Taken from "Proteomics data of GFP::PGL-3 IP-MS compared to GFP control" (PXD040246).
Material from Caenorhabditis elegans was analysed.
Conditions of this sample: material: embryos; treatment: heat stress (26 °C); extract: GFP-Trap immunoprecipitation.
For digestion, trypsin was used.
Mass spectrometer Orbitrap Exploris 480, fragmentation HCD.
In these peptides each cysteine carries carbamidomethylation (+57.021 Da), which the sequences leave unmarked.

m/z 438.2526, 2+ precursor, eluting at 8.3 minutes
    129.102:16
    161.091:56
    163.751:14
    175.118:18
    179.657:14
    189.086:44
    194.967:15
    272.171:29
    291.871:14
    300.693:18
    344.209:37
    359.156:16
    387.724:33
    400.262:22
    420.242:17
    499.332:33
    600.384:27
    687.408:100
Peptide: TSSTVKPR
Estimated confidence: 0.99
Calculated mass: 874.4872 Da
Mass error: +3.9 ppm
Intensity explained: 83%
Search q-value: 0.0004
Protein: Eukaryotic translation initiation factor 4E-3 (ife-3, O61955)
Location: 205-212
Taxon: Caenorhabditis elegans
Observed mass: 874.491 Da
Residues whose order the peaks leave open: none
Ions assigned: a2 161.091, y1 175.118, b2 189.086, y2 272.171, y5++ 300.693, y6++ 344.209, b4-H2O 359.156, y7++ 387.724, y3 400.262, y4 499.332, y5 600.384, y6 687.408